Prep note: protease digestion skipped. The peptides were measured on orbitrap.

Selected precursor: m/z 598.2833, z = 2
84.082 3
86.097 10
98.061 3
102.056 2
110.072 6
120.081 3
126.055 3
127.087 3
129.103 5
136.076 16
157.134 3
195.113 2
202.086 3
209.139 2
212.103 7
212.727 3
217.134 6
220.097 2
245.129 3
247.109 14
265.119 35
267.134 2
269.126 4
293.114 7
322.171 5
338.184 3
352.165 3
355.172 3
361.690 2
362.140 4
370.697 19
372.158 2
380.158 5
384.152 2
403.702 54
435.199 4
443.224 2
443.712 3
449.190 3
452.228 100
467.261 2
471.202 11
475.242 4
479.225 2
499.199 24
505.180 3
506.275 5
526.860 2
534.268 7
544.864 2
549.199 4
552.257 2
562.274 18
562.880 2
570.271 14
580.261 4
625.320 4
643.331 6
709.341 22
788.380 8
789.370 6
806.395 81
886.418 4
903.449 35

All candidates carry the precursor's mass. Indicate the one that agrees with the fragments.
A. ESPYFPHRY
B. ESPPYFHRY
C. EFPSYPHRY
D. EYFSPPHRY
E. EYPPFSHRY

Best fit: E
Ion matches (b and y): 2 for A, 2 for B, 2 for C, 5 for D and 10 for E.

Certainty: 0.99
Identified fragments:
| m/z | ion |
|---|---|
| 102.056 | a1+ |
| 110.072 | immonium H |
| 120.081 | immonium F |
| 136.076 | immonium Y |
| 195.113 | internal PP |
| 217.134 | internal PF-CO |
| 245.129 | internal PF |
| 265.119 | a2+ |
| 293.114 | b2+ |
| 338.184 | y2+ |
| 355.172 | y5++ |
| 372.158 | b3-H2O+ |
| 403.702 | y6++ |
| 443.224 | y7-H2O++ |
| 443.712 | y7-NH3++ |
| 452.228 | y7++ |
| 475.242 | y3+ |
| 562.274 | y4+ |
| 625.320 | internal PFSHR |
| 709.341 | y5+ |
| 788.380 | y6-H2O+ |
| 789.370 | y6-NH3+ |
| 806.395 | y6+ |
| 886.418 | y7-NH3+ |
| 903.449 | y7+ |